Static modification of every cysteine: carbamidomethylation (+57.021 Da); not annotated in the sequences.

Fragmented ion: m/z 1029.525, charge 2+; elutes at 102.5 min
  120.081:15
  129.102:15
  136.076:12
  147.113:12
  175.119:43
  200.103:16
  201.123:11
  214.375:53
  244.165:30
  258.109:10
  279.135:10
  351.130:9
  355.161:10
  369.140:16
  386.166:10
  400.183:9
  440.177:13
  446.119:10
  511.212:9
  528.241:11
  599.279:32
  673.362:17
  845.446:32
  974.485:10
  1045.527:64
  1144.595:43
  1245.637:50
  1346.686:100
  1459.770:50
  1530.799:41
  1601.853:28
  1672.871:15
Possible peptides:
- AQGEAAAITTVAEATGQALER: almost certain, 99%
Modified residues: none | Molecular formula: C85H144N26O33 | Neutral mass: 2057.035 Da | Residues the ladder does not order: A1-Q2, G3-E4, A14-T15, G16-E20
Ion assignments:
- y1, 175.12
- b2, 200.10
- internal TV, 201.12
- internal GEA, 258.11
- b4-NH3, 369.14
- b4, 386.17
- b5-NH3, 440.18
- b6-NH3, 511.21
- b6, 528.24
- b7, 599.28
- y6, 673.36
- y8, 845.45
- y9, 974.49
- y10, 1045.53
- y11, 1144.60
- y12, 1245.64
- y13, 1346.69
- y14, 1459.77
- y15, 1530.80
- y16, 1601.85
- y17, 1672.87

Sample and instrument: Proteins were cut into peptides with trypsin. MS instrument: Q Exactive HF.